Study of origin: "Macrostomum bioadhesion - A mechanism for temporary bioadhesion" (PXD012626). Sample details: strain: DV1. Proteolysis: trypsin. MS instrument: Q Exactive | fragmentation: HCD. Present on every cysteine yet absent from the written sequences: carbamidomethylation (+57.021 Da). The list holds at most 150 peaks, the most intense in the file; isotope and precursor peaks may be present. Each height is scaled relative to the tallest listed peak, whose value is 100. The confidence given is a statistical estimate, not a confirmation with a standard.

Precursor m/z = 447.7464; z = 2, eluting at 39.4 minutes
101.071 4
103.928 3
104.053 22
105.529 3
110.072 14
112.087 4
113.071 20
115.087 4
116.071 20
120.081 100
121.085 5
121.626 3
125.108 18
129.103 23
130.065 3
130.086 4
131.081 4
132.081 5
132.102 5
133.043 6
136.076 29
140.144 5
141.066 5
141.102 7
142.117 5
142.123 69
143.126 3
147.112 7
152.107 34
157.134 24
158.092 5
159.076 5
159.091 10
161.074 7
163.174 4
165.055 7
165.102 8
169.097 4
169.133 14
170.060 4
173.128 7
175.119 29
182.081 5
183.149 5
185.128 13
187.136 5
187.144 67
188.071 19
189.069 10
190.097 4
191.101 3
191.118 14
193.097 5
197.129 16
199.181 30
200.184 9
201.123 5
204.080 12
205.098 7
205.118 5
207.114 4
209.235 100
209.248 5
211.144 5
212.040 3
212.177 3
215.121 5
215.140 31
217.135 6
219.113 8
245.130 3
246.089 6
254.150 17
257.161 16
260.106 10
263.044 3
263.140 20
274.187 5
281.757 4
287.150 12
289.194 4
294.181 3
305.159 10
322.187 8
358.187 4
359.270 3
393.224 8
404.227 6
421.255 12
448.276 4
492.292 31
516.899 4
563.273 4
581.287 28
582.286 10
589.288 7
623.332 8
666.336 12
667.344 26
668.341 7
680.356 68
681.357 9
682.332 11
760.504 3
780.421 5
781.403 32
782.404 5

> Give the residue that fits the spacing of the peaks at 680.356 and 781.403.
The spacing of 101.047 matches threonine (T), whose residue mass is 101.048.

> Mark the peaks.
274.187 (y2 +RV), 421.255 (y3 +F), 492.292 (y4 +A), 623.332 (y5 +M), 680.356 (y6 +G), 781.403 (y7 +T), 215.140 (b2 +LT), 257.161 (y2-NH3), 404.227 (y3-NH3), 197.129 (b2-H2O), 254.150 (b3-H2O), 187.144 (a2), 260.106 (internal GMA), 104.053 (imm. M), 112.087 (imm. R-NH3), 120.081 (imm. F), 121.085 (imm. F iso1), 681.357 (y6 iso1), 782.404 (y7 iso1)

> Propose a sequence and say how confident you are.
LTGMAFRV, firm, 99%

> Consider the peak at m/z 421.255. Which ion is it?
The signal at m/z 421.255 is annotated y3: the last 3 residues (FRV), charge 1+.